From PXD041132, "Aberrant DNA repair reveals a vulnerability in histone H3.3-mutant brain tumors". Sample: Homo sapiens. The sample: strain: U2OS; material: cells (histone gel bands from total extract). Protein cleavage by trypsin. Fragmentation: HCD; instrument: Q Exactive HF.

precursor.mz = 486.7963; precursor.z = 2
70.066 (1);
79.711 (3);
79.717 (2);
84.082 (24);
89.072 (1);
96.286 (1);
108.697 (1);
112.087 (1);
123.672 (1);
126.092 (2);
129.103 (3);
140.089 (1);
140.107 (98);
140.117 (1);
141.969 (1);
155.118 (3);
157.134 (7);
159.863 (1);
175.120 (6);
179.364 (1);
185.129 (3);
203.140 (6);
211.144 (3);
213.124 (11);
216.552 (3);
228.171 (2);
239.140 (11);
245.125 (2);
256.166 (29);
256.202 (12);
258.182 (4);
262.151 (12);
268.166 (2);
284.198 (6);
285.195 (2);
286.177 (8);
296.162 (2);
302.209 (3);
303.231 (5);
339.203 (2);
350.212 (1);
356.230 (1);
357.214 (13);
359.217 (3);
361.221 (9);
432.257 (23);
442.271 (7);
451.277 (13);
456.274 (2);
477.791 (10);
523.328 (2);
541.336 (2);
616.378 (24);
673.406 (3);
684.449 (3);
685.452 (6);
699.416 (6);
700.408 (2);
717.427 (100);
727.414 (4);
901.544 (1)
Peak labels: 175.120: y1, 262.151: y2, 361.221: y3, 432.257: y4, 616.378: y5, 717.427: y6, 359.217: y6++, 901.544: y7, 451.277: y7++, 256.166: b2, 357.214: b3, 541.336: b4, 245.125: y2-NH3, 699.416: y6-H2O, 350.212: y6-H2O++, 442.271: y7-H2O++, 239.140: b2-NH3, 339.203: b3-H2O, 523.328: b4-H2O, 228.171: a2, 477.791: precursor-H2O++, 258.182: internal-K(prop)T-CO, 268.166: internal-K(prop)T-H2O, 286.177: internal-K(prop)T, 112.087: R-NH3 immonium
Candidate: AK(prop)TK(prop)AVSR
Estimated probability: 90%
Mods: propionylation on K2 and propionylation on K4 | Chemical formula: C42H77N13O13 | Monoisotopic mass: 971.5764 Da | Mass error: +1.7 ppm | Explained intensity: 56% | Cleavages seen: 7 of 7 | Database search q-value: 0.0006 | Protein match: Histone H2A.Z (H2AZ1, P0C0S5) | Neutral mass: 971.578 Da